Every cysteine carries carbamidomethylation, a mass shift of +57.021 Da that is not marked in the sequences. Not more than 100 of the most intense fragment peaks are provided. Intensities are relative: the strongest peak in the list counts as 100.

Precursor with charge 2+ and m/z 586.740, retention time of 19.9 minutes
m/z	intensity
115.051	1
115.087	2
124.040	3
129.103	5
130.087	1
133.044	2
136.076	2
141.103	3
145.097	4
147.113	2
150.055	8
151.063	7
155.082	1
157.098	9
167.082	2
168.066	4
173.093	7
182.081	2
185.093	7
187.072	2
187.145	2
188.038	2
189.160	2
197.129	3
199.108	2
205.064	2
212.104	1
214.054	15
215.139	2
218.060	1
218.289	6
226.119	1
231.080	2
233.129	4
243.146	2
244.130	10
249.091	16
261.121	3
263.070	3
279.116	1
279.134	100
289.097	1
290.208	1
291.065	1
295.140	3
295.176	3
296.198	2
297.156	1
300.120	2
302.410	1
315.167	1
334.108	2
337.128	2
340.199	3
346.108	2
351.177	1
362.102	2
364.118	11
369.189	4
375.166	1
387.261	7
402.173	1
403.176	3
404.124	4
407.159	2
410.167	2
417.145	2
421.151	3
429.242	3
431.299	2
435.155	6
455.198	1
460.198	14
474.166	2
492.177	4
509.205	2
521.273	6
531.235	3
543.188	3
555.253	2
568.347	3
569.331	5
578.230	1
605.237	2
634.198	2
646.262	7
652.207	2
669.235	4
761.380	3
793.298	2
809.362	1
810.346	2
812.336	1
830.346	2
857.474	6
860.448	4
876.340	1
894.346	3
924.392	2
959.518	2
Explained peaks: 279.134 y2, 249.091 b2, 460.198 int GCK(gg), 364.118 b3, 185.093 b2-CH4SO, 435.155 b4, 521.273 y3, 404.124 int DAGC, 492.177 b5, 531.235 int AGCK(gg), 894.346 b7, 346.108 b3-H2O, 830.346 b7-CH4SO, 474.166 b5-H2O, 417.145 b4-H2O, 231.080 b2-H2O, 300.120 b3-CH4SO, 136.076 imm Y, 652.207 b6, 182.081 y1, 634.198 b6-H2O, 924.392 y7, 133.044 imm C(cam), 407.159 a4, 334.108 int M(ox)DA, 876.340 b7-H2O, 289.097 int AGC, 809.362 y6, 578.230 parent-NH3(2+)
Top hit: TM(ox)DAGCK(gg)PY (0.99)
Molecular formula: C47H73N13O18S2; Intensity explained: 48%; Bonds covered: 7 of 8; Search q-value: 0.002; Protein match: Dual specificity mitogen-activated protein kinase kinase 3 (MAP2K3, P46734); Position in protein: 222-230; Organism: Homo sapiens; Observed mass: 1171.465 Da; Termini: one end was not made by the enzyme; Residues whose order the peaks leave open: T1-M2

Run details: The specimen is from Homo sapiens. Conditions of this sample: strain: U2OS; material: cells; treatment: MG132 (proteasome inhibitor); dose: 10 µM; time: 4 h; medium: DMEM with 10% fetal bovine serum; extract: diGly (K-ε-GG) antibody enrichment; fraction: pool P2. Proteins were proteolysed with trypsin. Precursors were fragmented using HCD; instrument: Q Exactive.